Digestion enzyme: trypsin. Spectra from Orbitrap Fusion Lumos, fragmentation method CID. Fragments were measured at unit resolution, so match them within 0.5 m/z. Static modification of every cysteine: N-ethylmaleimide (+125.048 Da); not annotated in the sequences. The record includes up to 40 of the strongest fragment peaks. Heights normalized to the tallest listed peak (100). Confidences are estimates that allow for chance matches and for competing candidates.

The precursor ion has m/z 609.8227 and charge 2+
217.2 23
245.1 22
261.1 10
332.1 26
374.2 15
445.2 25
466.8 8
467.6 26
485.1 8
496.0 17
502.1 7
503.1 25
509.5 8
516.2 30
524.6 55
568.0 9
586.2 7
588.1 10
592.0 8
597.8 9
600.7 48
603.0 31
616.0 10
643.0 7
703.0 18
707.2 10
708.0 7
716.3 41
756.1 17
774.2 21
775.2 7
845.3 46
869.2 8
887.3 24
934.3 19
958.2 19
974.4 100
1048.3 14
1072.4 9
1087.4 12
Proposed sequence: MLEELSALANK
Estimated confidence: 0.99
Chemical formula: C52H91N13O18S
Error: -1.4 ppm
Bond coverage: 10 of 10
Order taken from the database: none
Labelled peaks: 217.2 a2 | 245.1 b2 | 261.1 y2 | 332.1 y3 | 374.2 b3 | 445.2 y4 | 485.1 b4-H2O | 503.1 b4 | 516.2 y5 | 586.2 y6-NH3 | 600.7 prec-H2O^2 | 603.0 y6 | 616.0 b5 | 703.0 b6 | 716.3 y7 | 756.1 b7-H2O | 774.2 b7 | 775.2 b7 isotope | 845.3 y8 | 869.2 b8-H2O | 887.3 b8 | 958.2 b9 | 974.4 y9 | 1072.4 b10 | 1087.4 y10